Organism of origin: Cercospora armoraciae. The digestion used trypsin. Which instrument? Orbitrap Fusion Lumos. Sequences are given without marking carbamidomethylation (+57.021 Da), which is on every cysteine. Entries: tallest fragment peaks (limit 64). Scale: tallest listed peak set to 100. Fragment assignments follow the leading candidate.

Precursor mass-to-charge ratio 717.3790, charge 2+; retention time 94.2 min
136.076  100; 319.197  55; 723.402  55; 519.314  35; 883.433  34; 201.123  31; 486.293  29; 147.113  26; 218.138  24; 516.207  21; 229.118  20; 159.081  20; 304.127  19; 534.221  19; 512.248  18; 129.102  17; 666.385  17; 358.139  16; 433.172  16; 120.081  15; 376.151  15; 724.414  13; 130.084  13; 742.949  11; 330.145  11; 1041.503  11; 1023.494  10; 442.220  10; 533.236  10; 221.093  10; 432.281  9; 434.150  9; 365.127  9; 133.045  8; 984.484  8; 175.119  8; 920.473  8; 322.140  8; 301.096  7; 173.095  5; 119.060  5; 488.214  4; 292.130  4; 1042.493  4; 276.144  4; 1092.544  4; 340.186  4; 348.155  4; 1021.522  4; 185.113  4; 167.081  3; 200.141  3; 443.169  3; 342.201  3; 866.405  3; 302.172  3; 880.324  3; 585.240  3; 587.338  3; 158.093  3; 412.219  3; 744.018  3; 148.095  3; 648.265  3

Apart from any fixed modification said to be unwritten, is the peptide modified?
Modifications to report: none.

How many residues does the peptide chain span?
It has 13 residues.

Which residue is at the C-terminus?
That is lysine (K).

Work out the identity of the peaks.
120.081: imm. F
129.102: y1-H2O
130.084: y1-NH3
147.113: y1
201.123: a2
229.118: b2
342.201: b3
486.293: y4
587.338: y5
920.473: y8
1021.522: y9

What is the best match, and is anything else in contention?
- DIIATGEFTPIEK, very strong, 99%

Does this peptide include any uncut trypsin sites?
No missed sites.

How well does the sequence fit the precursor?
The m/z should be 717.3798 in theory, so the error is -1.1 ppm.